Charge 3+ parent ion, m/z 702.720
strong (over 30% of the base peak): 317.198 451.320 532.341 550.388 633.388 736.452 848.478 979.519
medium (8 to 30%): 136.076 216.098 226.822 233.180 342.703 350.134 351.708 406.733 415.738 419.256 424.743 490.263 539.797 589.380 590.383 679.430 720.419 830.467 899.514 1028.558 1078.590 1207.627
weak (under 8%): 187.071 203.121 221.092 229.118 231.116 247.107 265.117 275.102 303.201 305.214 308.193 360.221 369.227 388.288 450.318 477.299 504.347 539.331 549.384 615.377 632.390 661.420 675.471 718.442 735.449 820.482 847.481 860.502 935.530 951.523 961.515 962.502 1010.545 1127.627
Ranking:
  [TMTpro]-NLTSQMVEYGQ[Deamidated]VK[TMTpro] (99%)
Modified residues: a TMTpro tag on the N-terminus, deamidation on Q11 and a TMTpro tag on K13
Calculated monoisotopic mass: 2105.1324 Da
Intensity explained: 69%
Backbone bonds with an ion: 12 of 12
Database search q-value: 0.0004
Observed mass: 2105.138 Da
Ion assignments: 451.32 is y(1) | 550.39 is y(2) | 679.43 is y(3) | 736.45 is y(4) | 899.51 is y(5) | 1028.56 is y(6) | 1127.63 is y(7) | 419.26 is b(1) | 532.34 is b(2) | 633.39 is b(3) | 720.42 is b(4) | 848.48 is b(5) | 979.52 is b(6) | 1078.59 is b(7) | 1207.63 is b(8) | 661.42 is y(3)-H2O | 718.44 is y(4)-H2O | 1010.55 is y(6)-H2O | 615.38 is b(3)-H2O | 830.47 is b(5)-H2O | 961.52 is b(6)-H2O | 962.50 is b(6)-NH3 | 504.35 is a(2) | 820.48 is a(5) | 951.52 is a(6) | 187.07 is int(GQ[Deamidated]) | 203.12 is int(MV-CO) | 216.10 is int(SQ) | 221.09 is int(YG) | 229.12 is int(VE) | 231.12 is int(MV) | 350.13 is int(EYG) | 136.08 is Y immonium | 305.21 is tag ion

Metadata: The digest was prepared with trypsin. Which instrument? Orbitrap Fusion Lumos.